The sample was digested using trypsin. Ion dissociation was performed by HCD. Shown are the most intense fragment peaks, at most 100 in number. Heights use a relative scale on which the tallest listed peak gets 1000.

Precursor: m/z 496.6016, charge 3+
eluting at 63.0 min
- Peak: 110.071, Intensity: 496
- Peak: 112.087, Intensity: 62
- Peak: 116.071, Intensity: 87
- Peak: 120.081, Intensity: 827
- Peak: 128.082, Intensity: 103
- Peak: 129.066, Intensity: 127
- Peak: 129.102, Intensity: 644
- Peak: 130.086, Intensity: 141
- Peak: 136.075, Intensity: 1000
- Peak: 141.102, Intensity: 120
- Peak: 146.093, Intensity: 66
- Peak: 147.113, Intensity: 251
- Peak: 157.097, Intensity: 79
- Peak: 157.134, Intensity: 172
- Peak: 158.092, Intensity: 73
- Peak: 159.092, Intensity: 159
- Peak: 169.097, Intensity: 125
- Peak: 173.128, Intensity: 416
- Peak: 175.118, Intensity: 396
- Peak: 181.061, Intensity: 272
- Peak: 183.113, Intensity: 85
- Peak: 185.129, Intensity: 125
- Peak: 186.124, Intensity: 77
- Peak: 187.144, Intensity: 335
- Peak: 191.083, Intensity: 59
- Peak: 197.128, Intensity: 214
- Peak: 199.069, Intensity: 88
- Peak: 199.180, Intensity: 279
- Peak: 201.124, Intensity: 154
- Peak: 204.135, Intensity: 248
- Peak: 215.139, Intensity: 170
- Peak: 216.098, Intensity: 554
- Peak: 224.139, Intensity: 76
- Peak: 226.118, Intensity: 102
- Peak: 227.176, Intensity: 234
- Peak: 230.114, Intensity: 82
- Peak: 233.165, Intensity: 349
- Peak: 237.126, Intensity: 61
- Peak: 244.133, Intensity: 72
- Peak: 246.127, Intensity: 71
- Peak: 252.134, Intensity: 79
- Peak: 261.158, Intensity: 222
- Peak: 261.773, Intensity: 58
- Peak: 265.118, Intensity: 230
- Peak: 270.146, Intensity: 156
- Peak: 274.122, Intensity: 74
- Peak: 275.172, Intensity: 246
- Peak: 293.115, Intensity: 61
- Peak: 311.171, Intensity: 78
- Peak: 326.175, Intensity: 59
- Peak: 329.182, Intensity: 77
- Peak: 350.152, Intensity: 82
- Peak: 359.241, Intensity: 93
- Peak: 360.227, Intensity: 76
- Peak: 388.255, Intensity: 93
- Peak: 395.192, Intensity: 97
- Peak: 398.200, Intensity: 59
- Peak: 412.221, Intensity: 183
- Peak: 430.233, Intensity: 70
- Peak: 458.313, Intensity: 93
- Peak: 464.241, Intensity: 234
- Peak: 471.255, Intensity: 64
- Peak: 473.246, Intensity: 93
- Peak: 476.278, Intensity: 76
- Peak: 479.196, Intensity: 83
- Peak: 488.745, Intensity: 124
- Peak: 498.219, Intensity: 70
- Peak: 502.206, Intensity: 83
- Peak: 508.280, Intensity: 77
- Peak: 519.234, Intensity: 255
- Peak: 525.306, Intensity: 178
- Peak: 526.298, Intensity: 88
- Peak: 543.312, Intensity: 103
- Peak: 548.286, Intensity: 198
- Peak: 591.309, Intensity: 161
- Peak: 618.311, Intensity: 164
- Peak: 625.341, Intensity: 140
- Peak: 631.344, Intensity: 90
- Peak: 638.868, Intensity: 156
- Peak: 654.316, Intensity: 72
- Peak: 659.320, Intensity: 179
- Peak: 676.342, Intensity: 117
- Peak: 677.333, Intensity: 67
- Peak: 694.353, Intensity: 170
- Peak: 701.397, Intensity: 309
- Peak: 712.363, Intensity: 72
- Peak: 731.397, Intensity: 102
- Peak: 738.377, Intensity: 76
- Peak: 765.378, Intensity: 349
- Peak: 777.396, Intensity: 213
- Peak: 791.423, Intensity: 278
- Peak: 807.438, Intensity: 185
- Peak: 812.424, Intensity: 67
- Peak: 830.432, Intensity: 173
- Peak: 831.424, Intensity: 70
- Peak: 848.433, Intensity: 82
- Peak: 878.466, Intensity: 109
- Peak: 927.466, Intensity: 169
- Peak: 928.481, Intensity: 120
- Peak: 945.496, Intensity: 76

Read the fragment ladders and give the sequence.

Converting the precursor at m/z 496.6016 (3+) to neutral mass gives 1486.783 Da.

y ions read from the C-terminal end; the starting point is water plus a proton (19.018):
y1 147.113: +128.095 = K
y2 204.135: +57.022 = G
y3 275.172: +71.037 = A
y4 388.255: +113.083 = L/I
y5 548.286: +160.031 = C(+57.02)
y6 676.342: +128.056 = Q
y7 777.396: +101.054 = T
y8 848.433: +71.037 = A
y9 945.496: +97.063 = P
Remainder from the last y ion to MH+: 542.29 = a gap (residues unknown)

b series, read from the N-terminus, starting from a proton (1.007):
b2 216.098: +215.091 = a gap, perhaps N + T, or Q + S
b3 329.182: +113.084 = L/I
b4 430.233: +101.051 = T
b5 543.312: +113.079 = L/I

These steps get as far as [215.091 Da]LTLPATQC(cam)LAGK, leaving the gaps open. Read L as L or I.

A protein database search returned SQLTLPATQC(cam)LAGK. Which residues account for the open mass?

- SQ: calculated 215.091, observed 215.091
Peptide mass: 1486.781 Da (calculated).

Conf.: 0.99
Ion assignments:
| m/z | ion |
|---|---|
| 129.102 | y1-H2O+ |
| 130.086 | y1-NH3+ |
| 147.113 | y1+ |
| 186.124 | y2-H2O+ |
| 199.069 | b2-NH3+ |
| 204.135 | y2+ |
| 216.098 | b2+ |
| 252.134 | int. PAT-H2O |
| 270.146 | int. PAT |
| 275.172 | y3+ |
| 311.171 | b3-H2O+ |
| 329.182 | b3+ |
| 388.255 | y4+ |
| 412.221 | b4-H2O+ |
| 430.233 | b4+ |
| 464.241 | y9-H2O++ |
| 473.246 | y9++ |
| 525.306 | b5-H2O+ |
| 543.312 | b5+ |
| 548.286 | y5+ |
| 659.320 | y6-NH3+ |
| 676.342 | y6+ |
| 777.396 | y7+ |
| 830.432 | y8-H2O+ |
| 848.433 | y8+ |
| 927.466 | y9-H2O+ |
| 945.496 | y9+ |